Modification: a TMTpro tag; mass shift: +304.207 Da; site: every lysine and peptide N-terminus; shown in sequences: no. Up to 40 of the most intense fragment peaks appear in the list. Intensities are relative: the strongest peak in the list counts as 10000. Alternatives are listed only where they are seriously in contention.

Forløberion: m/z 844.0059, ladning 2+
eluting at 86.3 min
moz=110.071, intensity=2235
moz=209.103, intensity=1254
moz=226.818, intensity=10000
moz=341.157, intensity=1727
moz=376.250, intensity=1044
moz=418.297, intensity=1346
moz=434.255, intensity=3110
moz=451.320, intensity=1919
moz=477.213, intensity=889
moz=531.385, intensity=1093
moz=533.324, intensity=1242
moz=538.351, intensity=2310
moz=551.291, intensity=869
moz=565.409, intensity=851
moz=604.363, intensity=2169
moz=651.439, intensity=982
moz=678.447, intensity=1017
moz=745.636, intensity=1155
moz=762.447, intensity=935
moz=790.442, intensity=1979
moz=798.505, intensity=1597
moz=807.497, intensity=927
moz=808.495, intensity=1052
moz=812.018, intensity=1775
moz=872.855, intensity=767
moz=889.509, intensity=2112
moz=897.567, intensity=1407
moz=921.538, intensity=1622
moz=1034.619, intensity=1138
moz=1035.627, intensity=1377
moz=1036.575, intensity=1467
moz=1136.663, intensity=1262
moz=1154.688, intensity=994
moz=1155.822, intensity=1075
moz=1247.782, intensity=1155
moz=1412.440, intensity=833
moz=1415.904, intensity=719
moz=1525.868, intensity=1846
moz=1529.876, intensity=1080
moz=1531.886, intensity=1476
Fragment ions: {"434.255": "b1+", "538.351": "y2+", "604.363": "b3+", "889.509": "b5+", "790.442": "b4+", "451.320": "y1+", "798.505": "y4+", "1036.575": "b6+", "897.567": "y5+", "533.324": "b2+", "1154.688": "y7+", "651.439": "y3+", "762.447": "a4+"}
Interpretation: EVAWVFISK
P(correct): 0.99
Chemical formula: C69[13C]14H129N13[15N]4O19
Calculated monoisotopic mass: 1686.0002 Da
Precursor error: -1.7 ppm
Cleavages seen: 8 of 8
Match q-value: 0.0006
From protein: Glucose-6-phosphate isomerase (pgi, Q6MPU9)
Order not fixed by the main ion series: none

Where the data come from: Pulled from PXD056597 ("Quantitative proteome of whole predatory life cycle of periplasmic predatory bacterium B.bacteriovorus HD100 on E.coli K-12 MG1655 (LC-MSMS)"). organism=Bdellovibrio bacteriovorus HD100. Conditions of this sample: strain: HD100 and K-12 MG1655; material: cell pellet; genotype: wild type; medium: Ca/HEPES buffer. The peptides result from digestion with trypsin. Spectrometer: Orbitrap Fusion Lumos.